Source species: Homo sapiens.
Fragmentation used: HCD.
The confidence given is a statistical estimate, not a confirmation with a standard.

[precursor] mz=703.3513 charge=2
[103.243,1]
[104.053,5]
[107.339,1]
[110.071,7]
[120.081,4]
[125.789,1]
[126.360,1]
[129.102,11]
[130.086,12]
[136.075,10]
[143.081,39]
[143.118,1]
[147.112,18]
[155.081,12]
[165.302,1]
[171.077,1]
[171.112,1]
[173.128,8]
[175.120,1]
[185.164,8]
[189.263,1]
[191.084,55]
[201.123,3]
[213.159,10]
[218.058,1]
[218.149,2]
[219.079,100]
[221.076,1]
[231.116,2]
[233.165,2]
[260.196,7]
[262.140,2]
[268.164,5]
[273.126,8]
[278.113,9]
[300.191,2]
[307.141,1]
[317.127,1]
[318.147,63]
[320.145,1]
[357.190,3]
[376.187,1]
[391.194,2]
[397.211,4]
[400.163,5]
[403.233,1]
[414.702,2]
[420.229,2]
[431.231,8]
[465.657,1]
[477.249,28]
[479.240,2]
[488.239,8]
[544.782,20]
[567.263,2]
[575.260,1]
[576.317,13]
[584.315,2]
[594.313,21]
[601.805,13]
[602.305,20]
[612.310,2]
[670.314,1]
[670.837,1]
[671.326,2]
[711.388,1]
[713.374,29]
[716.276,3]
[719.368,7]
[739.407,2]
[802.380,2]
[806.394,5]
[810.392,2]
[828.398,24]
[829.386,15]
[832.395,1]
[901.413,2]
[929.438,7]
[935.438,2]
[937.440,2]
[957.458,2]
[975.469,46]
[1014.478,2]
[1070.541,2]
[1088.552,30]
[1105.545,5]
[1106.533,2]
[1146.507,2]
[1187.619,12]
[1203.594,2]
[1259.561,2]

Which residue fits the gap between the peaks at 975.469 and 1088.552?
A residue mass of 113.084, that of leucine or isoleucine (L/I), matches the observed gap of 113.083.

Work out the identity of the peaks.
147.112 = y1, 260.196 = y2, 420.229 = y3, 477.249 = y4, 576.317 = y5, 713.374 = y6, 357.190 = y6^2+, 828.398 = y7, 414.702 = y7^2+, 975.469 = y8, 488.239 = y8^2+, 1088.552 = y9, 544.782 = y9^2+, 1187.619 = y10, 594.313 = y10^2+, 219.079 = b2, 318.147 = b3, 431.231 = b4, 1146.507 = b10, 129.102 = y1-18, 130.086 = y1-17, 810.392 = y7-18, 957.458 = y8-18, 1070.541 = y9-18, 191.084 = a2, 403.233 = a4, 185.164 = int(VL-28), 213.159 = int(VL), 218.058 = int(GC(+57.02)), 231.116 = int(MV), 317.127 = int(VGC(+57.02)), 376.187 = int(LFD), 400.163 = int(FDH), 104.053 = Imm-M, 110.071 = Imm-H, 120.081 = Imm-F

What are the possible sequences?
  SMVLFDHVGC(+57.02)LK (secure, 99%)